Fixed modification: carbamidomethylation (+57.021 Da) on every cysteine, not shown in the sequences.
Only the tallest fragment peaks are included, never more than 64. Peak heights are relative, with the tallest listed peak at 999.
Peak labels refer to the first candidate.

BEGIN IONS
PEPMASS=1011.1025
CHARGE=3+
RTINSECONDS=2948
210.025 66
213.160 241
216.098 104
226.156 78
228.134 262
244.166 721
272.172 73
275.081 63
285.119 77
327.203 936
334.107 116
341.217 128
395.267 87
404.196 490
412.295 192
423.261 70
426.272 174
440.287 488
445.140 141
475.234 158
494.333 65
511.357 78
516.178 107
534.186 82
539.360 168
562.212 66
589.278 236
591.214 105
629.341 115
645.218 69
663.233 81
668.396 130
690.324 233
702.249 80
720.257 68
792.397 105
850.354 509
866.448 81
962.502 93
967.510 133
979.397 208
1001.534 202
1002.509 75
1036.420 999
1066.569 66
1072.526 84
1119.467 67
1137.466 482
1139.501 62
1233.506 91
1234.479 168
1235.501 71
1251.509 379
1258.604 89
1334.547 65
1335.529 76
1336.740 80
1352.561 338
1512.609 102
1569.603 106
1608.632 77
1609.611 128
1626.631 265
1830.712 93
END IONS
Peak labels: 213.160: b2, 216.098: int TN, 226.156: y2-18, 228.134: int LN, 244.166: y2, 275.081: int GGC, 327.203: b3, 334.107: int AM[Oxidation]D, 341.217: int LNL, 404.196: y3, 412.295: a4, 423.261: b4-17, 440.287: b4, 475.234: y4, 511.357: a5, 539.360: b5, 589.278: y5, 668.396: b6, 690.324: y6, 850.354: y7, 979.397: y8, 1036.420: y9, 1072.526: b10, 1137.466: y10, 1233.506: y11-18, 1234.479: y11-17, 1251.509: y11, 1258.604: b12, 1334.547: y12-18, 1335.529: y12-17, 1352.561: y12, 1569.603: y14, 1608.632: y15-18, 1609.611: y15-17, 1626.631: y15, 1830.712: y17
Possible sequences: {"VLNLVEAM[Oxidation]DAEGFGGCTNTGECTNACPK": 0.99}
PTMs: oxidation on M8
Formula: C122H195N35O47S4
Theoretical neutral mass: 3030.2827 Da
Intensity explained: 78%
Bonds covered: 21 of 27
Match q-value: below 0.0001
Species: Frankia alni
Measured neutral mass: 3030.286 Da
Residues the ladder does not order: V1-L2, A7-A10, G15-C16, P27-K28

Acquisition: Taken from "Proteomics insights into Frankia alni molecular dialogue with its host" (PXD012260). The sample was sourced from Frankia alni ACN14a. Conditions of this sample: strain: ACN14a. Peptides were generated by digestion with trypsin. Which instrument? Q Exactive.